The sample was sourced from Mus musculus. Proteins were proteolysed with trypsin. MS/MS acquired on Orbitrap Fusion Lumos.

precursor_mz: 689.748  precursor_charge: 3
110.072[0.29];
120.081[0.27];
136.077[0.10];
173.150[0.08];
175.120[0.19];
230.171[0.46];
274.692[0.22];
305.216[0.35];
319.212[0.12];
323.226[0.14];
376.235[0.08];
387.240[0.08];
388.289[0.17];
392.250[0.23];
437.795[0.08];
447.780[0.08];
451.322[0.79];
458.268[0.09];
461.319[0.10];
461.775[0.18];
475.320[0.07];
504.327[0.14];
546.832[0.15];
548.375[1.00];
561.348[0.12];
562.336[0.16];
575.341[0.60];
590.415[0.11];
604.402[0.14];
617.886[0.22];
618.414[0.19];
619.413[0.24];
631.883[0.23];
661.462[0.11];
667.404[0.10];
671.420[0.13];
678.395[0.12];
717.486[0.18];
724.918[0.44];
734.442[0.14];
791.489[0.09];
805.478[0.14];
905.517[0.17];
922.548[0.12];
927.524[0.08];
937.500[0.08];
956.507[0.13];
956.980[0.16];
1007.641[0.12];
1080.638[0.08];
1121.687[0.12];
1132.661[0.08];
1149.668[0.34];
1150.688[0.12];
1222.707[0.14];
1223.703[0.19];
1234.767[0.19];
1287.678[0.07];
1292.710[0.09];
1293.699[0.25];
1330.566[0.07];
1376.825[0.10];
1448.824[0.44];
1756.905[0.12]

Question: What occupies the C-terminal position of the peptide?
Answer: Residue: lysine (K).

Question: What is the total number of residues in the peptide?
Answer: Length: 14 residues.

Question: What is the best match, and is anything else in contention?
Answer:
1) (tmtpro)-RFSLNLGGIADAPK(tmtpro), probability 99%

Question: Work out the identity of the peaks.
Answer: 451.322 is y1; 548.375 is y2; 274.692 is y2²⁺; 619.413 is y3; 734.442 is y4; 805.478 is y5; 461.319 is b1; 922.548 is b5; 461.775 is b5²⁺; 546.832 is b7²⁺; 1149.668 is b8; 575.341 is b8²⁺; 631.883 is b9²⁺; 667.404 is b10²⁺; 1448.824 is b11; 724.918 is b11²⁺; 678.395 is b3-NH3; 905.517 is b5-NH3; 1121.687 is a8; 120.081 is imm. F; 305.216 is whole tag

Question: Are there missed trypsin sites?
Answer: Missed after R1; count 1.